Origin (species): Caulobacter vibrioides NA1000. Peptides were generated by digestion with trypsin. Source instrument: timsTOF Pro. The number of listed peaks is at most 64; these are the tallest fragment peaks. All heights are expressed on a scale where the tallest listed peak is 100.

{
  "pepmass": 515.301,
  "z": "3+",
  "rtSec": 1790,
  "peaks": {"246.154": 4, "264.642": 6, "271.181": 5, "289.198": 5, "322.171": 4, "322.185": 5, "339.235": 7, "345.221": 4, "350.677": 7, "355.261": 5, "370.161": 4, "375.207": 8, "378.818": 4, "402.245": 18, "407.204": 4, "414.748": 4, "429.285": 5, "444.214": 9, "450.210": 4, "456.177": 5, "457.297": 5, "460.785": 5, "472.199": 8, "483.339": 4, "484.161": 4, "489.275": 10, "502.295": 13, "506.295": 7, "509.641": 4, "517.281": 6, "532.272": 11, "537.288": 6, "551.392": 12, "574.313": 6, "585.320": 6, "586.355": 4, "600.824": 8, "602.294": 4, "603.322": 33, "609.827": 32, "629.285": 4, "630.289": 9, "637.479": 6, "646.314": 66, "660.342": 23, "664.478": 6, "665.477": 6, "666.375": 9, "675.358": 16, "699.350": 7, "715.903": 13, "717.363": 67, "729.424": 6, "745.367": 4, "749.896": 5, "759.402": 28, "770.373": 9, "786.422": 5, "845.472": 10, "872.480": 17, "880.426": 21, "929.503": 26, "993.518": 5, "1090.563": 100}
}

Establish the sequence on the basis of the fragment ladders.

Neutral precursor mass: 1542.881 Da, from m/z 515.301 at charge 3+.

y ladder from the C-terminus, baseline water + proton = 19.018:
y2 246.154: +227.136 = perhaps A + R, or L/I + N, or Q + V (order unknown)
y3 345.221: +99.067 = V
y4 402.245: +57.024 = G
y5 489.275: +87.030 = S
y? 603.322: +114.047 = possibly N, or G + G
y? 660.342: +57.020 = G
y? 717.363: +57.021 = G
y? 880.426: +163.063 = Y
y? 993.518: +113.092 = L/I
y? 1090.563: +97.045 = P
Delta mass, final y ion to intact peptide (MH+): 453.33 = an unread stretch

b-ion ladder, read starting at the N-terminus, from a single proton (1.007):
b? 551.392: +550.385 = an unread stretch
b? 664.478: +113.086 = L/I

That gives <gap 453.33>PLYGG<gap 114.047>SGV<gap 227.136>; these steps do not settle the rest. Read L as L or I.

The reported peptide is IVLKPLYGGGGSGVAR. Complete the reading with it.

Gap 453.33 -> IVLK (453.332)
Gap 114.047 -> GG (114.043)
Gap 227.136 -> AR (227.138)
The whole peptide comes to 1542.888 Da, against 1542.881 measured.

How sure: very high
Ions assigned: 246.154 y2, 345.221 y3, 350.677 y9-NH3²⁺, 402.245 y4, 489.275 y5, 551.392 b5, 585.320 y7-H2O, 600.824 y13-H2O²⁺, 603.322 y7, 609.827 y13²⁺, 660.342 y8, 664.478 b6, 666.375 y14²⁺, 699.350 y9-H2O, 715.903 y15²⁺, 717.363 y9, 880.426 y10, 993.518 y11, 1090.563 y12